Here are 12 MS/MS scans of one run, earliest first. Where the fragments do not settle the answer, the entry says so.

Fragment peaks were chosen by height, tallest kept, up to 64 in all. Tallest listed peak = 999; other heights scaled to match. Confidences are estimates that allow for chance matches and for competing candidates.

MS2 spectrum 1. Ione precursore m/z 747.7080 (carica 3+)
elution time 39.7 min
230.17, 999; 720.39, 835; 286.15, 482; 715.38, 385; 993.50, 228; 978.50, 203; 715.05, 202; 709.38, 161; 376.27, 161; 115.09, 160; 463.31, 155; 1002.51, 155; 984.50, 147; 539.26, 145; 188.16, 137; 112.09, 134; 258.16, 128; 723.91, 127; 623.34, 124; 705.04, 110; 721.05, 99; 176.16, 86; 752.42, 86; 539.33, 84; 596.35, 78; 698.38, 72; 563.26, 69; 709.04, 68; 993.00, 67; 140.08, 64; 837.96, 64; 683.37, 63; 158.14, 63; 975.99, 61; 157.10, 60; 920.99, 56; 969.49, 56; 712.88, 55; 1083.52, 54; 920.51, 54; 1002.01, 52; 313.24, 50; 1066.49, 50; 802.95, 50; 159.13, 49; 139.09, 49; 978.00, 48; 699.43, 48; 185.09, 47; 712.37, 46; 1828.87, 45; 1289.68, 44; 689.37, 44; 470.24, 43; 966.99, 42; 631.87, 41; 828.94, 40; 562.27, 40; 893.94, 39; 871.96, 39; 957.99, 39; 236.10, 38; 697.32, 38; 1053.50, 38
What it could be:
- (+42.01)-SRPSS(+79.97)TGPSANK(+229.16)PC(+57.02)SK(+229.16) (strong, 95%)
Monoisotopic mass: 2240.1026 Da
Share of listed intensity explained: 60%
Protein match: E3 ubiquitin-protein ligase SIAH2 (SIAH2, O43255)
Assigned peaks: 112.09 -> immonium R-NH3, 157.10 -> internal PS-CO, 185.09 -> internal PS, 230.17 -> whole tag, 258.16 -> a2, 286.15 -> b2, 376.27 -> y1, 463.31 -> y2, 470.24 -> b4, 539.26 -> b5-H3PO4, 539.33 -> y5^2, 596.35 -> y6^2, 623.34 -> y3, 631.87 -> y7^2, 697.32 -> b7-H3PO4, 712.37 -> b12-H3PO4^2, 712.88 -> b12-H3PO4^2+i, 715.05 -> prec-H3PO4^3, 715.38 -> prec-H3PO4^3+i, 720.39 -> y4, 723.91 -> y9^2, 752.42 -> y10^2, 802.95 -> y11^2, 1066.49 -> b11-H3PO4

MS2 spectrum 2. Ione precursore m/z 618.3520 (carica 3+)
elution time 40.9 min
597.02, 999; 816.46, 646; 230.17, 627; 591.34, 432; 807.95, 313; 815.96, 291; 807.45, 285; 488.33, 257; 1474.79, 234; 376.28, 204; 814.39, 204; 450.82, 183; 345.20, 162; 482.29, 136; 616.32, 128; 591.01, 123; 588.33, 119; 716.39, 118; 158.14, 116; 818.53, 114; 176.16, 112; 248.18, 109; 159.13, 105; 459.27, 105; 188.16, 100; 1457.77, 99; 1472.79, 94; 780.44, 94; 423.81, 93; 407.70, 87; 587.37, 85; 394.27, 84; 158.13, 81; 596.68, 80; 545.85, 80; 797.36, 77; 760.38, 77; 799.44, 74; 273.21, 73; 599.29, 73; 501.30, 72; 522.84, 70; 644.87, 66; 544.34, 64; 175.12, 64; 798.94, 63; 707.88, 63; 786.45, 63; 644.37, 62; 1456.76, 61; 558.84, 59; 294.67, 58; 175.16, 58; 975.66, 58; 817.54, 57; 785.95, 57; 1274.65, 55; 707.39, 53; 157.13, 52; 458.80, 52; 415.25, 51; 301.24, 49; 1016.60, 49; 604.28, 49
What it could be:
- (+229.16)-DRDM(+15.99)DELK(+229.16)K(+229.16) (strong, 90%)
Monoisotopic mass: 1852.0333 Da
Share of listed intensity explained: 35%
Protein match: Sodium/potassium-transporting ATPase subunit alpha-1 (ATP1A1, P05023)
Assigned peaks: 230.17 -> whole tag, 345.20 -> b1, 376.28 -> y1, 423.81 -> y3^2, 488.33 -> y4^2, 501.30 -> b2, 545.85 -> y5^2, 588.33 -> a3, 597.02 -> prec-CH4SO^3, 599.29 -> b3-NH3, 616.32 -> b3, 814.39 -> b5-CH4SO, 975.66 -> y4

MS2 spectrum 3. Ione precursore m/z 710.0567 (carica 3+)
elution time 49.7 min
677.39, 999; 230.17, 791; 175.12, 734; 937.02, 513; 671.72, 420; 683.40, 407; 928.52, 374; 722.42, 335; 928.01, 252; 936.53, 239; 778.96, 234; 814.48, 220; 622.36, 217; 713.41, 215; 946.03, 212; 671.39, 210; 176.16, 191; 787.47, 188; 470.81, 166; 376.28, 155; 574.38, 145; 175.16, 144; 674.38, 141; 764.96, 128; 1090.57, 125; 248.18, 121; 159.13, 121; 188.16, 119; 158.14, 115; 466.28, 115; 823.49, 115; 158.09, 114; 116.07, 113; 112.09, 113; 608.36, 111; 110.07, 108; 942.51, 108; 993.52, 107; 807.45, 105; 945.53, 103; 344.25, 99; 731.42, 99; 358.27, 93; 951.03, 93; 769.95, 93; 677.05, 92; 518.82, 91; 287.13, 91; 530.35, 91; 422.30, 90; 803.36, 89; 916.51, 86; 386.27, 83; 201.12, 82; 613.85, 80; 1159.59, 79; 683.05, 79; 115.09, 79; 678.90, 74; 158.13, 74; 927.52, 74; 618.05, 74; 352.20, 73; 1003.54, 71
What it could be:
- (+229.16)-RK(+229.16)QS(+79.97)SSEISLAVER (very strong, 99%)
Monoisotopic mass: 2127.1455 Da
Share of listed intensity explained: 42%
Protein match: Protein PRRC2A (PRRC2A, P48634)
Assigned peaks: 112.09 -> immonium R-NH3, 158.09 -> y1-NH3, 175.12 -> y1, 230.17 -> whole tag, 287.13 -> y2-NH3, 386.27 -> b1, 470.81 -> b4-H3PO4^2, 622.36 -> b7-H3PO4^2, 674.38 -> y6, 677.39 -> prec-H3PO4^3, 678.90 -> b8-H3PO4^2, 722.42 -> b9-H3PO4^2, 778.96 -> b10-H3PO4^2, 787.47 -> y7, 814.48 -> b11-H3PO4^2, 916.51 -> y8, 1003.54 -> y9, 1090.57 -> y10, 1159.59 -> y11-H3PO4

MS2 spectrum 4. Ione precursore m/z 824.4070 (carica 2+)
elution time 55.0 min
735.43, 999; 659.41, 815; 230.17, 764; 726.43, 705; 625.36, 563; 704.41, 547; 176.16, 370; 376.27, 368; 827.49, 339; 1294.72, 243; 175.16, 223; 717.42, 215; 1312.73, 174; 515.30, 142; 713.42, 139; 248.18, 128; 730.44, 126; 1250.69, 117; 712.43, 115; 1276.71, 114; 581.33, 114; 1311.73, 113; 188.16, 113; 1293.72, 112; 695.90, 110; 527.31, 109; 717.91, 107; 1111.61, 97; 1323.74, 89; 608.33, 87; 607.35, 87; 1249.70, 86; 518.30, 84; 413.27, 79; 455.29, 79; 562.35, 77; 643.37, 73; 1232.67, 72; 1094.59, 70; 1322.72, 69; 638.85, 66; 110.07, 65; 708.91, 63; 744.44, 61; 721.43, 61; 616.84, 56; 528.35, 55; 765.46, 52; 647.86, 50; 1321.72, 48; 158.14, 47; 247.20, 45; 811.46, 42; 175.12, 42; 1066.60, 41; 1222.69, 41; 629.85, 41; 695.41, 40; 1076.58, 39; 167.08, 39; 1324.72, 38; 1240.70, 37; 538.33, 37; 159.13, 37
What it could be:
- (+229.16)-S(+79.97)RTS(+79.97)PAPWK(+229.16) (weak, 45%)
- (+229.16)-S(+79.97)RT(+79.97)SPAPWK(+229.16) (weak, 45%)
- (+229.16)-SRT(+79.97)S(+79.97)PAPWK(+229.16) (very weak, 10%)
The doubt is over which residue is modified.
Protein match: Serine/arginine repetitive matrix protein 2 (SRRM2, Q9UQ35)
Assigned peaks, assuming the first: 230.17 -> whole tag, 376.27 -> y1, 455.29 -> b2-H3PO4, 562.35 -> y2, 659.41 -> y3, 712.43 -> y4-H2O, 713.42 -> y4-NH3, 730.44 -> y4, 827.49 -> y5

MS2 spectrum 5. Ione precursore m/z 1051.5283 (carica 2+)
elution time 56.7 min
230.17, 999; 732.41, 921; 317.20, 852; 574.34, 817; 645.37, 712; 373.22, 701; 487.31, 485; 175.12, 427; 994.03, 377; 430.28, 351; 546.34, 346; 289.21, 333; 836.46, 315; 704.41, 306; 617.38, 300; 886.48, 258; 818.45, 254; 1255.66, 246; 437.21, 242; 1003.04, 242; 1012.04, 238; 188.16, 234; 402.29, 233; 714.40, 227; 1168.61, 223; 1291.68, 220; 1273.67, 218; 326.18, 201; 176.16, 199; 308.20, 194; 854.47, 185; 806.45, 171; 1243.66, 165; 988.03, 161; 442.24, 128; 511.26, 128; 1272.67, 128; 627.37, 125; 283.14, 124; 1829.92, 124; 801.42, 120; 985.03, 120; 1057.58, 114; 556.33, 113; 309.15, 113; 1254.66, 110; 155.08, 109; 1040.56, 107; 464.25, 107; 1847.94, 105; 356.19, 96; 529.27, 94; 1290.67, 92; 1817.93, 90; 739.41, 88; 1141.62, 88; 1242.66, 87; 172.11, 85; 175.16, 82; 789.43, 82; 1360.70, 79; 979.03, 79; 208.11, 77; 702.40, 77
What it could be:
- (+229.16)-SLGSASPGPGQPPLSS(+79.97)PTR (strong, 95%)
Monoisotopic mass: 2101.0408 Da
Share of listed intensity explained: 68%
Protein match: Palmitoyltransferase ZDHHC5 (ZDHHC5, Q9C0B5)
Assigned peaks: 155.08 -> internal PG, 175.12 -> y1, 230.17 -> whole tag, 283.14 -> internal PGQ, 289.21 -> a1, 308.20 -> internal PPL, 309.15 -> internal PGPG, 317.20 -> b1, 356.19 -> y3-NH3, 373.22 -> y3, 402.29 -> a2, 430.28 -> b2, 437.21 -> internal PGPGQ, 442.24 -> y4-H3PO4, 487.31 -> b3, 529.27 -> y5-H3PO4, 546.34 -> a4, 556.33 -> b4-H2O, 574.34 -> b4, 617.38 -> a5, 627.37 -> b5-H2O, 645.37 -> b5, 704.41 -> a6, 714.40 -> b6-H2O, 732.41 -> b6, 739.41 -> y7-H3PO4, 836.46 -> y8-H3PO4, 886.48 -> b8, 1040.56 -> b10, 1168.61 -> b11, 1272.67 -> y13-H3PO4

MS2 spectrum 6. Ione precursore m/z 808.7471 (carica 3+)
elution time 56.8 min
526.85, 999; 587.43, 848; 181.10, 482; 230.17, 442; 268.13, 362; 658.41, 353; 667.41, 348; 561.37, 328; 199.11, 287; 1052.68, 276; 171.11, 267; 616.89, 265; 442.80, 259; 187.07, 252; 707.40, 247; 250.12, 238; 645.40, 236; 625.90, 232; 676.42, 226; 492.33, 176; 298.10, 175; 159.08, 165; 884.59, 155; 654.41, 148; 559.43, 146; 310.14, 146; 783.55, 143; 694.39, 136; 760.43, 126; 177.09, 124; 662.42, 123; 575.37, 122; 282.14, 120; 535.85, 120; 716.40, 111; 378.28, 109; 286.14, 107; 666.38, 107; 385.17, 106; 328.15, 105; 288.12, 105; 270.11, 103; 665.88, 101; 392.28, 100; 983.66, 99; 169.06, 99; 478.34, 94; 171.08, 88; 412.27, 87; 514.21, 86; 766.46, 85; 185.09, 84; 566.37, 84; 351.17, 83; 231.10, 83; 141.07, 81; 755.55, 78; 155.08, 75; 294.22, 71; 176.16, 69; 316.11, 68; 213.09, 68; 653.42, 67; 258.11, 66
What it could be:
- (+229.16)-K(+229.16)PVTVS(+79.97)PTTPTSPTEGEAS (very strong, 98%)
Monoisotopic mass: 2423.2238 Da
Share of listed intensity explained: 54%
Protein match: Cytoplasmic dynein 1 light intermediate chain 1 (DYNC1LI1, Q9Y6G9)
Assigned peaks: 159.08 -> y2-H2O, 177.09 -> y2, 230.17 -> whole tag, 258.11 -> internal GEA, 268.13 -> internal PTS-H2O, 286.14 -> internal PTS, 288.12 -> y3-H2O, 294.22 -> b1^2, 298.10 -> internal EGE-H2O, 310.14 -> internal PTE-H2O, 316.11 -> internal EGE, 328.15 -> internal PTE, 385.17 -> internal PTEG, 392.28 -> b3^2, 442.80 -> b4^2, 492.33 -> b5^2, 514.21 -> internal PTEGE, 526.85 -> b6-H3PO4^2, 559.43 -> a1, 575.37 -> b7-H3PO4^2, 587.43 -> b1, 625.90 -> b8-H3PO4^2, 665.88 -> b8-H2O^2, 666.38 -> b8-H2O^2+i, 676.42 -> b9-H3PO4^2, 716.40 -> b9-H2O^2, 755.55 -> a3, 783.55 -> b3, 884.59 -> b4, 983.66 -> b5, 1052.68 -> b6-H3PO4

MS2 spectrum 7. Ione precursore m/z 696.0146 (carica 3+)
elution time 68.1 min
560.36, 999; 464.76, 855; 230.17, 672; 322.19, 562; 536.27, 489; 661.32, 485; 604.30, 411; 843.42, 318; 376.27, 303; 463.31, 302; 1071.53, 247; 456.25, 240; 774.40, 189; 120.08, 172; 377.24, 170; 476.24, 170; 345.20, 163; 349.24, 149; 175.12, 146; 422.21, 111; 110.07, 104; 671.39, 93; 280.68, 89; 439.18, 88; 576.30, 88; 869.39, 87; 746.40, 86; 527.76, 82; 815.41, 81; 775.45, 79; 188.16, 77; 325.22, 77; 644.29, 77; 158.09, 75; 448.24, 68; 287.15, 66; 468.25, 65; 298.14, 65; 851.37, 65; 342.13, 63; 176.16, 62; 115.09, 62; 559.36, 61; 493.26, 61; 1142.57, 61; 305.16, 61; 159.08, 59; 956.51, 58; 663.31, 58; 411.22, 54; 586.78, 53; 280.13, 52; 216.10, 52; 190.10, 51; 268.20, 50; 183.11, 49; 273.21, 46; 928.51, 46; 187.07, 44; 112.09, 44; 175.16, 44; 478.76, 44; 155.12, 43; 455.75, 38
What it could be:
- (+229.16)-DMQGLS(+79.97)LDAASQPSK(+229.16) (very strong, 99%)
Monoisotopic mass: 2085.0219 Da
Share of listed intensity explained: 51%
Protein match: Multivesicular body subunit 12A (MVB12A, Q96EY5)
Assigned peaks: 159.08 -> internal AS, 187.07 -> internal DA, 216.10 -> internal SQ, 230.17 -> whole tag, 280.68 -> y3^2, 345.20 -> b1, 376.27 -> y1, 448.24 -> a2, 463.31 -> y2, 476.24 -> b2, 560.36 -> y3, 576.30 -> a3, 604.30 -> b3, 644.29 -> b4-NH3, 661.32 -> b4, 671.39 -> y4-NH3, 746.40 -> a5, 774.40 -> b5, 775.45 -> y5, 843.42 -> b6-H3PO4, 956.51 -> b7-H3PO4, 1071.53 -> b8-H3PO4, 1142.57 -> b9-H3PO4

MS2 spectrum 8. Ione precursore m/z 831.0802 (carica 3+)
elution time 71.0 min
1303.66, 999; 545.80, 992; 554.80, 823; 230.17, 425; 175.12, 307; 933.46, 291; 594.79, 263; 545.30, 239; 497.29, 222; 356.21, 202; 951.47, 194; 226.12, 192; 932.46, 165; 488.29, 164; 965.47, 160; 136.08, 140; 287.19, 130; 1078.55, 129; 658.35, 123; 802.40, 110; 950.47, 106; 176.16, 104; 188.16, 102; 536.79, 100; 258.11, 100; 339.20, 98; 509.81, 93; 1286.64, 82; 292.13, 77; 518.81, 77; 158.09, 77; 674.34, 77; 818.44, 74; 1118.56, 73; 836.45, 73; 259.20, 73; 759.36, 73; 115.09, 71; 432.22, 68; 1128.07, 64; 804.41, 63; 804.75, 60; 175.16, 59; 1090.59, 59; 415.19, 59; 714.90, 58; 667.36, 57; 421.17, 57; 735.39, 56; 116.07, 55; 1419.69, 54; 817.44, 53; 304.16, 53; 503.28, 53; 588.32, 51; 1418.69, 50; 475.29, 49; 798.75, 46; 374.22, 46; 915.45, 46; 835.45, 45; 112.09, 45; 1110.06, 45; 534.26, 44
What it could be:
- (+229.16)-GS(+79.97)FK(+229.16)DDPQLYQEIQER (very strong, 99%)
Monoisotopic mass: 2490.2198 Da
Share of listed intensity explained: 65%
Protein match: Rho guanine nucleotide exchange factor 16 (ARHGEF16, Q5VV41)
Assigned peaks: 112.09 -> immonium R-NH3, 136.08 -> immonium Y, 158.09 -> y1-NH3, 175.12 -> y1, 226.12 -> internal PQ, 230.17 -> whole tag, 258.11 -> internal QE, 259.20 -> a1, 287.19 -> b1, 292.13 -> internal YQ, 304.16 -> y2, 339.20 -> internal PQL, 356.21 -> b2-H3PO4, 415.19 -> y3-NH3, 421.17 -> internal YQE, 432.22 -> y3, 488.29 -> b5-H3PO4^2, 503.28 -> b3-H3PO4, 534.26 -> internal LYQE, 545.30 -> y4, 545.80 -> b6-H3PO4^2, 588.32 -> internal K(+229.16)DD, 594.79 -> b6^2, 658.35 -> b8-H3PO4^2, 674.34 -> y5, 714.90 -> b9-H3PO4^2, 735.39 -> internal FK(+229.16)DD, 759.36 -> internal PQLYQE, 802.40 -> y6, 965.47 -> y7, 1078.55 -> y8, 1090.59 -> b6-H3PO4, 1286.64 -> y10-NH3, 1303.66 -> y10, 1418.69 -> y11, 1419.69 -> y11+i

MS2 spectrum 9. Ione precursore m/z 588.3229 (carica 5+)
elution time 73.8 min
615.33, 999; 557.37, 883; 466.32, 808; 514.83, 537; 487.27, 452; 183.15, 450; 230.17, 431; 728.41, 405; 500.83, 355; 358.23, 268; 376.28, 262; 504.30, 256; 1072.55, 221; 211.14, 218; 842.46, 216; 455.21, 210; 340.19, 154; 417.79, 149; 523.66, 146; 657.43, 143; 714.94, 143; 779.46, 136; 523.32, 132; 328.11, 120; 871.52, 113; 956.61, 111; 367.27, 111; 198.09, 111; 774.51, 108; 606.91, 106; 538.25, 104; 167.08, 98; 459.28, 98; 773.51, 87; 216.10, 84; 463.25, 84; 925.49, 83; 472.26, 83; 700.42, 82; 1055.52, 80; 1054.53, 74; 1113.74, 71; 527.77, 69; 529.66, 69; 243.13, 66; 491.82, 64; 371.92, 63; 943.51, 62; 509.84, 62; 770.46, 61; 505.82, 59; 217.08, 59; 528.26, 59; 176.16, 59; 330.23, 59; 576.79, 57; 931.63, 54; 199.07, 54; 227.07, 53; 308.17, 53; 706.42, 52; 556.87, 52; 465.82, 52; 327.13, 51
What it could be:
- (+229.16)-QEQINTEPLEDTVLS(+79.97)PTK(+229.16)K(+229.16) (very strong, 99%)
Monoisotopic mass: 2936.5716 Da
Share of listed intensity explained: 74%
Protein match: DNA-directed RNA polymerase I subunit RPA34 (POLR1G, O15446)
Assigned peaks: 183.15 -> internal PL-CO, 198.09 -> internal NT-H2O, 199.07 -> internal DT-H2O, 211.14 -> internal PL, 216.10 -> internal NT, 217.08 -> internal DT, 230.17 -> whole tag, 243.13 -> internal LE, 330.23 -> a1, 340.19 -> internal EPL, 358.23 -> b1, 367.27 -> y2^2, 376.28 -> y1, 417.79 -> y3^2, 455.21 -> internal PLED, 459.28 -> a2, 466.32 -> y4^2, 487.27 -> b2, 500.83 -> y5-H3PO4^2, 557.37 -> y6-H3PO4^2, 606.91 -> y7-H3PO4^2, 615.33 -> b3, 657.43 -> y8-H3PO4^2, 700.42 -> a4, 706.42 -> y8^2, 714.94 -> y9-H3PO4^2, 728.41 -> b4, 779.46 -> y10-H3PO4^2, 842.46 -> b5, 925.49 -> b6-H2O, 931.63 -> y4, 943.51 -> b6, 1054.53 -> b7-H2O, 1055.52 -> b7-NH3, 1072.55 -> b7, 1113.74 -> y6-H3PO4

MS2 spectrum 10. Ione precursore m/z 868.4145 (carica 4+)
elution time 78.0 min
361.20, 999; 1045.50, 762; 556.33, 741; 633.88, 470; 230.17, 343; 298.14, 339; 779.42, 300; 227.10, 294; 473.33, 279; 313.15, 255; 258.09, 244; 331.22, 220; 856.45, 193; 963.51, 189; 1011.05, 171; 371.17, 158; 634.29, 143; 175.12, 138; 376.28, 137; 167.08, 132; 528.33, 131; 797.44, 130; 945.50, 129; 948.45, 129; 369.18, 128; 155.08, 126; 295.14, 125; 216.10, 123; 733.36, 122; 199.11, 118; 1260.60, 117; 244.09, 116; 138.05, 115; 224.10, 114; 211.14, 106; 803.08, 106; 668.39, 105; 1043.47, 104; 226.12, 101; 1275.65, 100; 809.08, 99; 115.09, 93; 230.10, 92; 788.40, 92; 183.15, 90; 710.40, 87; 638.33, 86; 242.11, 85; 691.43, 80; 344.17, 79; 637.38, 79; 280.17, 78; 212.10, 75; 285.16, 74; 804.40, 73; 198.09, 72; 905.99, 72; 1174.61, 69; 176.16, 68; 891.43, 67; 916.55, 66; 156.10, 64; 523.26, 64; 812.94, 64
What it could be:
- (+229.16)-TPQPGSPS(+79.97)PNTPC(+57.02)LPEAAVSQPGSAVASDWR (moderate, 80%)
- (+229.16)-TPQPGS(+79.97)PSPNTPC(+57.02)LPEAAVSQPGSAVASDWR (very weak, 15%)
The doubt is over which residue is modified.
Protein match: Telomere length regulation protein TEL2 homolog (TELO2, Q9Y4R8)
Assigned peaks, assuming the first: 155.08 -> internal PG, 175.12 -> y1, 183.15 -> internal LP-CO, 198.09 -> internal NT-H2O, 199.11 -> internal TP, 211.14 -> internal LP, 212.10 -> internal PN, 216.10 -> internal NT, 224.10 -> internal PGS-H2O, 226.12 -> internal PQ, 227.10 -> internal PE, 230.10 -> internal PC(+57.02)-CO, 230.17 -> whole tag, 242.11 -> internal PGS, 258.09 -> internal PC(+57.02), 295.14 -> internal PNT-H2O, 298.14 -> internal PEA, 313.15 -> internal PNT, 331.22 -> b1, 344.17 -> y2-NH3, 361.20 -> y2, 369.18 -> internal PEAA, 371.17 -> internal PC(+57.02)L, 523.26 -> y10^2, 528.33 -> a3, 556.33 -> b3, 634.29 -> y5, 710.40 -> b5, 733.36 -> y6, 779.42 -> b6-H2O, 797.44 -> b6, 804.40 -> y7, 891.43 -> y8, 948.45 -> y9, 963.51 -> b8-H3PO4, 1043.47 -> b8-H2O, 1045.50 -> y10, 1174.61 -> b10-H3PO4, 1260.60 -> y12, 1275.65 -> b11-H3PO4

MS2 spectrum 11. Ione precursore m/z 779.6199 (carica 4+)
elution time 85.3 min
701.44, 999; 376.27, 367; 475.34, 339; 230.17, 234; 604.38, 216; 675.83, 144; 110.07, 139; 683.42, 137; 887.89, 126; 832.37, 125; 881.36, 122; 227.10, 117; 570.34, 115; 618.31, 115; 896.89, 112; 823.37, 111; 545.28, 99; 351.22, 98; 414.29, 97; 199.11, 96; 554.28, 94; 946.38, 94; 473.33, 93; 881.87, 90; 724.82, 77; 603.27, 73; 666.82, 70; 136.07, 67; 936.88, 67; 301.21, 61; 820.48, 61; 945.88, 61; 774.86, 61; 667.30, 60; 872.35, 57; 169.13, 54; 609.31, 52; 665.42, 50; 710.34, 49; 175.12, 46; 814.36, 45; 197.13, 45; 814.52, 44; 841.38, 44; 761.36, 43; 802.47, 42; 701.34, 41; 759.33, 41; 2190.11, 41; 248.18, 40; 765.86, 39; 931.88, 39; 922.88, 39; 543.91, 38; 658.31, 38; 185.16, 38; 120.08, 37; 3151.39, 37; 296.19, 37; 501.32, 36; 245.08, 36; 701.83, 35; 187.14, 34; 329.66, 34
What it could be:
- (+229.16)-ALSS(+79.97)LHGDDQDS(+79.97)EDEVLTIPEVK(+229.16) (strong, 95%)
Monoisotopic mass: 3114.4453 Da
Share of listed intensity explained: 67%
Protein match: Cation-independent mannose-6-phosphate receptor (IGF2R, P11717)
Assigned peaks: 110.07 -> immonium H, 199.11 -> internal PE-CO, 227.10 -> internal PE, 230.17 -> whole tag, 245.08 -> internal ED, 301.21 -> b1, 351.22 -> y4^2, 376.27 -> y1, 414.29 -> b2, 473.33 -> a3, 475.34 -> y2, 501.32 -> b3, 554.28 -> b9-H3PO4^2, 570.34 -> b4-H3PO4, 603.27 -> b9^2, 604.38 -> y3, 618.31 -> b10-H3PO4^2, 667.30 -> b10^2, 675.83 -> b11-H3PO4^2, 683.42 -> b5-H3PO4, 701.44 -> y4, 724.82 -> b11^2, 759.33 -> b12-H3PO4^2, 814.52 -> y5, 820.48 -> b6-H3PO4, 881.36 -> b14-H3PO4^2, 945.88 -> b15-H3PO4^2, 946.38 -> b15-H3PO4^2+i

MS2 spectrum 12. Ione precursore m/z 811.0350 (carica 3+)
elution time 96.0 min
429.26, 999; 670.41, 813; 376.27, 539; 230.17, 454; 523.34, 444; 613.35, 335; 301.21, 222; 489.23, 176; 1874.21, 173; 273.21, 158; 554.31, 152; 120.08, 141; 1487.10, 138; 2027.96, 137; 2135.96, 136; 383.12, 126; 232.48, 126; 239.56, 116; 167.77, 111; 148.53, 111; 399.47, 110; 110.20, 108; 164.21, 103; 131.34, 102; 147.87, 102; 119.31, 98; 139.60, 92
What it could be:
- (+229.16)-AQPSS(+79.97)S(+79.97)EDELDNVFFK(+229.16) (strong, 85%)
- other (very weak, 15%)
Monoisotopic mass: 2430.0799 Da
Share of listed intensity explained: 65%
Protein match: Rho GTPase-activating protein 21 (ARHGAP21, Q5T5U3)
Assigned peaks: 120.08 -> immonium F, 230.17 -> whole tag, 273.21 -> a1, 301.21 -> b1, 376.27 -> y1, 429.26 -> b2, 523.34 -> y2, 613.35 -> b4, 670.41 -> y3

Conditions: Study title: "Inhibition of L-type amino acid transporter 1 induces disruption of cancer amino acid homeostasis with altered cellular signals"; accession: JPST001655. Origin (species): Homo sapiens. The sample: material: biliary tract cancer cells; strain: KKU-213; time: 30 min; extract: Fe(III)-IMAC phosphopeptide enrichment. The proteins were cleaved with trypsin. Instrument used: Q Exactive.